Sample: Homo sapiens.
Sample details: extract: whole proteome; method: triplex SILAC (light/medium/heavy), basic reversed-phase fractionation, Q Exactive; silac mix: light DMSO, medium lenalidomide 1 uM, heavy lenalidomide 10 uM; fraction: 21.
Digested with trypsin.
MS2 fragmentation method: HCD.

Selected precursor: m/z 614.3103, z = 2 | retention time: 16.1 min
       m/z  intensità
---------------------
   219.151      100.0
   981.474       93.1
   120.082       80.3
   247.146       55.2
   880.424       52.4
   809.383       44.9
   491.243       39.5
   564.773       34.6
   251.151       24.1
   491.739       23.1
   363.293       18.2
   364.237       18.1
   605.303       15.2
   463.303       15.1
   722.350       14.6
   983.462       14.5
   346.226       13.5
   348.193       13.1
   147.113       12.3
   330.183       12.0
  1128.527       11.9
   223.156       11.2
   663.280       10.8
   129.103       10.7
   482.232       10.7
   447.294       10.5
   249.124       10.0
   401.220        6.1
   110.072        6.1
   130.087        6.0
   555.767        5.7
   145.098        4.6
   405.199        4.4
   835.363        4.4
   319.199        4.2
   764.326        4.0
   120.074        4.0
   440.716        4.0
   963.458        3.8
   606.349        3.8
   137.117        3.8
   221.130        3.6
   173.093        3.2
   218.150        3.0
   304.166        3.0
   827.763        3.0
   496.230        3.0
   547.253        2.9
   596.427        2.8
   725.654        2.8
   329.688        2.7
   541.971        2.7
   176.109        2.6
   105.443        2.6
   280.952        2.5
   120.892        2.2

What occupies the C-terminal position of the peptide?
Lysine, i.e. K.

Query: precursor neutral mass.
The neutral mass is 1226.606 Da, from (m/z − 1.00728) × 2.

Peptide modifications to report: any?
Yes, record carbamidomethylation on C6.

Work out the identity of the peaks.
147.113 (y1 +K); 218.150 (y2 +A); 319.199 (y3 +T); 447.294 (y4 +K); 722.350 (y6 +C(+57.02)D); 809.383 (y7 +S); 405.199 (y7^2); 880.424 (y8 +A); 440.716 (y8^2); 981.474 (y9 +T); 491.243 (y9^2); 1128.527 (y10 +F); 564.773 (y10^2); 247.146 (b2 +VF); 348.193 (b3 +T); 129.103 (y1-H2O); 130.087 (y1-NH3); 963.458 (y9-H2O); 482.232 (y9-H2O^2); 555.767 (y10-H2O^2); 330.183 (b3-H2O); 401.220 (b4-H2O); 219.151 (a2); 605.303 (p-H2O^2); 145.098 (internal TA-CO); 173.093 (internal TA); 221.130 (internal FT-CO); 249.124 (internal FT); 120.082 (F immonium)

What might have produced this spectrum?
* VFTASC(+57.02)DKTAK (99%)

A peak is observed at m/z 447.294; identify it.
m/z 447.294 represents y4, namely the last 4 residues (KTAK), charge 1+.

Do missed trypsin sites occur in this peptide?
It contains 1, located after K8.